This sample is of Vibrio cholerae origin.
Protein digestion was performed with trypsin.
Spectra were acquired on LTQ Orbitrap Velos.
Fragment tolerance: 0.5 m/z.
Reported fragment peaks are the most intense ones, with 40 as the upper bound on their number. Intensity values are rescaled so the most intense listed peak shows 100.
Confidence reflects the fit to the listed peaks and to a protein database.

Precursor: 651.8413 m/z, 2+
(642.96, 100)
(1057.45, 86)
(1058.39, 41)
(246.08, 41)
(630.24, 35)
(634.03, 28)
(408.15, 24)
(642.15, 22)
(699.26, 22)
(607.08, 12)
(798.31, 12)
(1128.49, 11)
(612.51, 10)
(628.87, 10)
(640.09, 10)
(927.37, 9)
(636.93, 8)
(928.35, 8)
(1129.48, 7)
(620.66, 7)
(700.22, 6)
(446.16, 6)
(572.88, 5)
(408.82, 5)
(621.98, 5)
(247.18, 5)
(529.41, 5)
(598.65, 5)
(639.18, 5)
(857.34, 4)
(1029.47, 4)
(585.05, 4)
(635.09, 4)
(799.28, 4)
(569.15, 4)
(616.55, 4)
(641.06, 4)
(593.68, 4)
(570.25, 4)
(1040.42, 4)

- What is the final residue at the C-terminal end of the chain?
  R, that is, arginine.

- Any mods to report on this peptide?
  No, none.

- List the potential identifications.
  GTSLEVGGRAEAR
Confidence: 99%

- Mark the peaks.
  642.96 parent-H2O 2+, 1057.45 y10 or b11, 246.08 y2 or b3, 408.15 y8 2+, 699.26 y7-NH3, 798.31 y8-NH3, 1128.49 b12, 927.37 y9-NH3, 1129.48 b12 M+1, 700.22 y7-NH3 M+1, 446.16 y4, 572.88 y11 2+, 857.34 b9, 1029.47 a11, 799.28 y8-NH3 M+1, 569.15 b6-H2O